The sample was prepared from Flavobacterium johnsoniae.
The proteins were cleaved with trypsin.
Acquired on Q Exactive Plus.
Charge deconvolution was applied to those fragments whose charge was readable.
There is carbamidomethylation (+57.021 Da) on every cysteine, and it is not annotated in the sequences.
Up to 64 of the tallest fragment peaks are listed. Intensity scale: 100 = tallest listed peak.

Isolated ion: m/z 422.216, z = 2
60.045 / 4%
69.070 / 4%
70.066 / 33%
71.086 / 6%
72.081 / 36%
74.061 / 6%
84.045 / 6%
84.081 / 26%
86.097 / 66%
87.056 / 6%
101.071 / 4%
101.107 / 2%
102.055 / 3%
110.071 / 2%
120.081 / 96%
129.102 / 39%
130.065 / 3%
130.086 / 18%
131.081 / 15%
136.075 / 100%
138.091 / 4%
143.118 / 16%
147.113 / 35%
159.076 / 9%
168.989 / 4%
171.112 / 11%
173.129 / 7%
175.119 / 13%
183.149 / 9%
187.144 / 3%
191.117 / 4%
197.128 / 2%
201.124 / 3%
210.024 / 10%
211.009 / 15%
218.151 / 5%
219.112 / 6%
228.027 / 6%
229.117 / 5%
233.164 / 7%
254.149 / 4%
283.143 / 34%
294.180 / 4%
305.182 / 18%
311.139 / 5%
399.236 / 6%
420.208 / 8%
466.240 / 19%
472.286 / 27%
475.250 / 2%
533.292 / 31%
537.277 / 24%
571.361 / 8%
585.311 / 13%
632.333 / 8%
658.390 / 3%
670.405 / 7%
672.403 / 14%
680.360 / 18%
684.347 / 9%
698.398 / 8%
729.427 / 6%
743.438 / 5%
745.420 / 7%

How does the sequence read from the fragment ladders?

The precursor's neutral mass is 842.417 Da, given m/z 422.216 and charge 2+.

y series read C-terminus first; origin at water plus a proton (19.018):
y1 147.113: +128.095 = K
y2 218.151: +71.038 = A
y3 305.182: +87.031 = S
y4 420.208: +115.026 = D
y5 533.292: +113.084 = L/I
y6 680.360: +147.068 = F
Gap between the last y ion and the whole peptide (MH+): 163.06 = Y

Matched peptide: YFIDSAK. Calculated mass: 842.417 Da. The masses do not tell L from I, so that choice is not read from the ladders.

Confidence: 99%
Interpreted peaks: y1 147.113 | y2 218.151 | y3 305.182 | y4 420.208 | y5 533.292 | y6 680.360 | b2 311.139 | y1-H2O 129.102 | y1-NH3 130.086 | y2-NH3 201.124 | a2 283.143 | int SA-CO 131.081 | int SA 159.076 | int ID 229.117 | Imm-S 60.045 | Imm-K-NH3 84.081 | Imm-L/I 86.097 | Imm-K 101.107 | Imm-F 120.081 | Imm-Y 136.075